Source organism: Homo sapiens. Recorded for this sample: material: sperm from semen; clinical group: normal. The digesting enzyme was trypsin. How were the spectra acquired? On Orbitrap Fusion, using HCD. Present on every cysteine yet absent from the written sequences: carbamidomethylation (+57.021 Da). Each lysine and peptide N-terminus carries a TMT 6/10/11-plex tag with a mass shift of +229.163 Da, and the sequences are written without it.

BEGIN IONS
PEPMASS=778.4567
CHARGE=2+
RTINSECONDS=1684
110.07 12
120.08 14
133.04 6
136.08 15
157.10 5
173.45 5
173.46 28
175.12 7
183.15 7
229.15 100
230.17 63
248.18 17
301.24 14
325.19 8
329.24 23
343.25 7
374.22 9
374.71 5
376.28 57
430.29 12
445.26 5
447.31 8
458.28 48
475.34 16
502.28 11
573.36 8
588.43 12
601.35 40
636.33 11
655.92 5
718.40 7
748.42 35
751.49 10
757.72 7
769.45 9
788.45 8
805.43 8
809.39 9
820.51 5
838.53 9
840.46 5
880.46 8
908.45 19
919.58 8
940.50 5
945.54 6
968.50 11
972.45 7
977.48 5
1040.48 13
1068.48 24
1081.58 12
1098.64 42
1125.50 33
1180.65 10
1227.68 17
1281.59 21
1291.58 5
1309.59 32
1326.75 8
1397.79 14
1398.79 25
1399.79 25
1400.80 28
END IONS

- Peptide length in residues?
  Its length is 9 residues.

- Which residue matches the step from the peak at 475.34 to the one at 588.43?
  Taking the difference yields 113.09, in agreement with leucine or isoleucine (L/I), residue mass 113.08.

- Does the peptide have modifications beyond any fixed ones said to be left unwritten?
  No, none to report.

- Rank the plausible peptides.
  VEPYSYLVK 99%

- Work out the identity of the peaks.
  [(136.08, "immonium Y"), (230.17, "cleaved tag"), (301.24, "a1"), (329.24, "b1"), (376.28, "y1"), (430.29, "a2"), (458.28, "b2"), (475.34, "y2"), (588.43, "y3"), (718.40, "b4"), (751.49, "y4"), (769.45, "p-H2O(2+)"), (805.43, "b5"), (820.51, "y5-H2O"), (838.53, "y5"), (940.50, "a6"), (968.50, "b6"), (1081.58, "b7"), (1098.64, "y7"), (1180.65, "b8"), (1227.68, "y8")]